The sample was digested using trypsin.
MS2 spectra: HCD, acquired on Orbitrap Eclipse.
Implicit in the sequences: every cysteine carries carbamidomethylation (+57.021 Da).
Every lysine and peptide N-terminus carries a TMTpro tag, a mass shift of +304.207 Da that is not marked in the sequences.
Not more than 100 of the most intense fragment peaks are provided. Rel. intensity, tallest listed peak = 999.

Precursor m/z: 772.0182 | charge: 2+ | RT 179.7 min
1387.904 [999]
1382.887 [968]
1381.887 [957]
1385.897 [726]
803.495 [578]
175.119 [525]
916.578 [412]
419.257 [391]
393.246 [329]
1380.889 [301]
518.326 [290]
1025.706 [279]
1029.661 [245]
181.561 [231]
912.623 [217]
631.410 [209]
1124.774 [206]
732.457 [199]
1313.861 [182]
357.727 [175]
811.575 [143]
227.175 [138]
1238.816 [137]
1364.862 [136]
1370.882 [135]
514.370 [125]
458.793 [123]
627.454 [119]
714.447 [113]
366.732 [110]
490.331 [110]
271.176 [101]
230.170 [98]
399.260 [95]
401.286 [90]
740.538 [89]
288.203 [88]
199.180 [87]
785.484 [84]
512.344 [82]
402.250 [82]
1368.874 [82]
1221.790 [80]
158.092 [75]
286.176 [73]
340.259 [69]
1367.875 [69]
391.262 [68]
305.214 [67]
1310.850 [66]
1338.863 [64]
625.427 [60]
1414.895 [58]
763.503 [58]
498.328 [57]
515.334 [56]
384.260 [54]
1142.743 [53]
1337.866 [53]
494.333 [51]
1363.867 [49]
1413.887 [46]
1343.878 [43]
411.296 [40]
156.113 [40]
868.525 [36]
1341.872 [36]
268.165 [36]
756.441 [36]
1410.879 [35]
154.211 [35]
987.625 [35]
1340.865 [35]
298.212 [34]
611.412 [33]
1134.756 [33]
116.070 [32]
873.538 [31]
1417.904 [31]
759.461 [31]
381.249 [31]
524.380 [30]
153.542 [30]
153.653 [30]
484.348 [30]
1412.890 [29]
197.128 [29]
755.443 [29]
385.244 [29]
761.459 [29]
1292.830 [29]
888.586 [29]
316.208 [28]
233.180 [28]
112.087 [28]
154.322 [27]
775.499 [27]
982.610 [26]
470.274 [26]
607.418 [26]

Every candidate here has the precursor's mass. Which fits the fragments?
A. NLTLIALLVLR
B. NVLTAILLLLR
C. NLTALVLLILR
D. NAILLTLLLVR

B, namely NVLTAILLLLR.

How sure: 99%
Matched peaks:
175.119: y1
288.203: y2
401.286: y3
514.370: y4
627.454: y5
740.538: y6
811.575: y7
912.623: y8
1025.706: y9
1124.774: y10
419.257: b1
518.326: b2
631.410: b3
732.457: b4
803.495: b5
916.578: b6
1029.661: b7
1142.743: b8
158.092: y1-NH3
271.176: y2-NH3
384.260: y3-NH3
714.447: b4-H2O
785.484: b5-H2O
391.262: a1
490.331: a2
775.499: a5
888.586: a6
763.503: p-NH3²⁺
268.165: int. LTA-H2O
286.176: int. LTA
298.212: int. AIL
340.259: int. ILL
385.244: int. VLTA
399.260: int. LTAI
411.296: int. AILL
112.087: imm(R-NH3)
305.214: whole tag